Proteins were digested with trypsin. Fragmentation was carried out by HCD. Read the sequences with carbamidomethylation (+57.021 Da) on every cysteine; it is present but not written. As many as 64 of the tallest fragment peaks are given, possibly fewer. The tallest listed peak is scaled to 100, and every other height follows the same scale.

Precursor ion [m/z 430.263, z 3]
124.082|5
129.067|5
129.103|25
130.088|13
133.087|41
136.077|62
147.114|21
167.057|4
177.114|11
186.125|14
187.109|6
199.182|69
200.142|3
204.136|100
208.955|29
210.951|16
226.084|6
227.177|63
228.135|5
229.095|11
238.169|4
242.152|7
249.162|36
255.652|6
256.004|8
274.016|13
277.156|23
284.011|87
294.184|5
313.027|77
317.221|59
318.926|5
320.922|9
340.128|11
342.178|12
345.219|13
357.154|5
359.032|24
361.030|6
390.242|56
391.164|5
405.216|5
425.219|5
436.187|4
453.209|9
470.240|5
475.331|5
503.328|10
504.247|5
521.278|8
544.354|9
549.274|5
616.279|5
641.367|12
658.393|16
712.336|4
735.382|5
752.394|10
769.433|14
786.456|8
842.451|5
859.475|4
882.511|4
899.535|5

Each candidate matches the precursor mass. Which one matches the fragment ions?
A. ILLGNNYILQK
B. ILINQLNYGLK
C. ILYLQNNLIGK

Option C. Matches (b and y ions) = 2 for A, 3 for B and 11 for C.

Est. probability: 99%
Peak assignments: y1 = 147.114, y2 = 204.136, y3 = 317.221, y5 = 544.354, y6 = 658.393, y7 = 786.456, y8 = 899.535, b2 = 227.177, b3 = 390.242, b4 = 503.328, b7 = 859.475, y1-H2O = 129.103, y1-NH3 = 130.088, y2-H2O = 186.125, y2-NH3 = 187.109, y6-NH3 = 641.367, y7-NH3 = 769.433, y8-NH3 = 882.511, b7-NH3 = 842.451, a2 = 199.182, a4 = 475.331, int(NL-CO) = 200.142, int(NL) = 228.135, int(NN) = 229.095, int(LQ) = 242.152, int(LY-CO) = 249.162, int(LY) = 277.156, int(NNL) = 342.178, int(QNN) = 357.154, int(YLQ) = 405.216, int(LQNN) = 470.240, Y immonium = 136.077